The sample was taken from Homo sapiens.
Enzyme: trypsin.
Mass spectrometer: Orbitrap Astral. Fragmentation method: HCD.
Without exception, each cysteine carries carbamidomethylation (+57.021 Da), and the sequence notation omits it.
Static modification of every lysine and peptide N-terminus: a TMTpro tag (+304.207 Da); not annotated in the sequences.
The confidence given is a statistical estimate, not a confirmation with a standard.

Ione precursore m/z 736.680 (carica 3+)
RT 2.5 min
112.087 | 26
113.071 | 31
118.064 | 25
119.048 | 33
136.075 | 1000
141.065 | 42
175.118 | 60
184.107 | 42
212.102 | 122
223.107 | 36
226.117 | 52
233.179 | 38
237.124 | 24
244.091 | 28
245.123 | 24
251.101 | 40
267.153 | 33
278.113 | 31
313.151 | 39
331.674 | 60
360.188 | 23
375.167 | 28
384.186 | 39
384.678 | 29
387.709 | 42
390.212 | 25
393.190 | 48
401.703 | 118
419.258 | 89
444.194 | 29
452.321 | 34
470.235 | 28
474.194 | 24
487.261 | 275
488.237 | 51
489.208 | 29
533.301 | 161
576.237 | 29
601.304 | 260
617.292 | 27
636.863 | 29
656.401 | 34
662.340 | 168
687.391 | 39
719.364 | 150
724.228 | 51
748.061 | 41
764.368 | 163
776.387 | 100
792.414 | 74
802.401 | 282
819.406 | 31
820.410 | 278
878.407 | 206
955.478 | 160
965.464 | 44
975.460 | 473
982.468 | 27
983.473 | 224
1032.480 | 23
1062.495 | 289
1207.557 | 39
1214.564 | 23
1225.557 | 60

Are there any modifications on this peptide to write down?
No, none.

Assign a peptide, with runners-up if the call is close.
NNEGTYYSPNYNPQSR, confident, 99%

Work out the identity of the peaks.
112.087 R-NH3 immonium; 136.075 Y immonium; 175.118 y1; 184.107 internal PN-CO; 212.102 internal PN; 223.107 internal YS-CO; 226.117 internal PQ; 244.091 internal NE; 245.123 y2-NH3; 251.101 internal YS; 278.113 internal NY; 313.151 internal PQS; 375.167 internal PNY; 390.212 y3; 419.258 b1; 470.235 y4-NH3; 487.261 y4; 488.237 y8++; 489.208 internal PNYN; 533.301 b2; 601.304 y5; 662.340 b3; 719.364 b4; 764.368 y6; 792.414 a5; 802.401 b5-H2O; 820.410 b5; 878.407 y7; 955.478 a6; 965.464 b6-H2O; 975.460 y8; 983.473 b6; 1062.495 y9; 1207.557 y10-H2O; 1225.557 y10

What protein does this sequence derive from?
Ceruloplasmin (CP, P00450), residues 485 to 500.

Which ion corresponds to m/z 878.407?
The identity of the m/z 878.407 peak is y7: the last 7 residues (NYNPQSR), charge 1+.

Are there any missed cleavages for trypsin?
None.

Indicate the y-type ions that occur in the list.
y1, y3, y4, y5, y6, y7, y8, y9 and y10.